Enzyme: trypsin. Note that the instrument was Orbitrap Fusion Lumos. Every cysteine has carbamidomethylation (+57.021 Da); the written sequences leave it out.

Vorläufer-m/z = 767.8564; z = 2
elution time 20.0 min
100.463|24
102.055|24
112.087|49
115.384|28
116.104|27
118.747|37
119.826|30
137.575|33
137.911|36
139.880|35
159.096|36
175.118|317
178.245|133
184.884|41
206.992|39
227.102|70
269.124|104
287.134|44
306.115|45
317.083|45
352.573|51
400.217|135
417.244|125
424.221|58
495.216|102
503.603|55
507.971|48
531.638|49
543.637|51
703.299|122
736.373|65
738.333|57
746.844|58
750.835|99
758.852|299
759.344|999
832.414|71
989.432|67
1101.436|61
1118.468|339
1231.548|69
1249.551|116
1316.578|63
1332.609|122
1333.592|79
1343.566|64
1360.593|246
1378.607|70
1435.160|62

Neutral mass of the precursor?
M = (m/z − 1.00728) × 2 = 1533.698 Da.

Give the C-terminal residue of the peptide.
Arginine [R].

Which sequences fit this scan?
RESNSETNAELER (confidence 99%)

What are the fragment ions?
759.344 -> prec-NH3^2+, 1118.468 -> b10, 175.118 -> y1, 758.852 -> prec-H2O^2+, 1360.593 -> b12, 400.217 -> y3-NH3, 417.244 -> y3, 703.299 -> b6, 1249.551 -> y11, 269.124 -> b2-NH3, 495.216 -> b9^2+, 832.414 -> y7, 1378.607 -> y12, 1231.548 -> b11, 989.432 -> b9, 1343.566 -> b12-NH3, 1101.436 -> b10-NH3, 112.087 -> Imm-R-NH3, 287.134 -> y2-NH3, 102.055 -> Imm-E

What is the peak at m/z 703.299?
It is b6 at m/z 703.299: the first 6 residues (RESNSE), charge 1+.

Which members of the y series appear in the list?
y1, y3, y7, y11 and y12.